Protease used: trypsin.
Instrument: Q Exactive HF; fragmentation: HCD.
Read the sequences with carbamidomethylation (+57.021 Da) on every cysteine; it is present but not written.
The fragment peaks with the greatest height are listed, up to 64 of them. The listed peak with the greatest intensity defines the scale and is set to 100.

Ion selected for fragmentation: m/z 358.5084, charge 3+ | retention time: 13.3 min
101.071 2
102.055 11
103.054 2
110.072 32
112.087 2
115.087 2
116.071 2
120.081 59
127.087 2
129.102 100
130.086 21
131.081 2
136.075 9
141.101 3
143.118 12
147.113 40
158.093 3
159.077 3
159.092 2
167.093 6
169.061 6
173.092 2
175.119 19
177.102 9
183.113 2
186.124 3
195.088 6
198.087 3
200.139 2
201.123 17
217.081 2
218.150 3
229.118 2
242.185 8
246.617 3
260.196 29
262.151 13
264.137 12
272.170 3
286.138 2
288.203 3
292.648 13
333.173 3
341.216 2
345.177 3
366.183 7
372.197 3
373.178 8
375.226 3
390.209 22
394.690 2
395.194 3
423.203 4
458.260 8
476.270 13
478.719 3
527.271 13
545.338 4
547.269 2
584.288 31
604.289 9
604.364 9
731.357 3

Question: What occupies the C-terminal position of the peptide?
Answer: R, arginine.

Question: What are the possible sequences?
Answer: VEGGFGHQSR
ID confidence: 0.99

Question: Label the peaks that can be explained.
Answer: imm F at 120.081, imm H at 110.072, y5 at 584.288, y3 at 390.209, y1 at 175.119, a2 at 201.123, y4 at 527.271, y2 at 262.151, y5++ at 292.648, y4++ at 264.137, imm E at 102.055, y3-NH3 at 373.178, y6++ at 366.183, internal GH at 195.088, internal GH-CO at 167.093, y8++ at 423.203, y3-H2O at 372.197, y1-NH3 at 158.093, y6 at 731.357, y9-H2O++ at 478.719, imm R-NH3 at 112.087, y7++ at 394.690, b3 at 286.138, imm Q at 101.071, b2 at 229.118

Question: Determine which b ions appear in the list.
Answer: b2 and b3.

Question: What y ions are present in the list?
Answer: y1, y2, y3, y4, y5, y6, y7 and y8.

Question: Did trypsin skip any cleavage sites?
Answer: None present.

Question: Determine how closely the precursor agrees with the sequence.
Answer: Theoretical m/z = 358.5089, thus error = -1.5 ppm.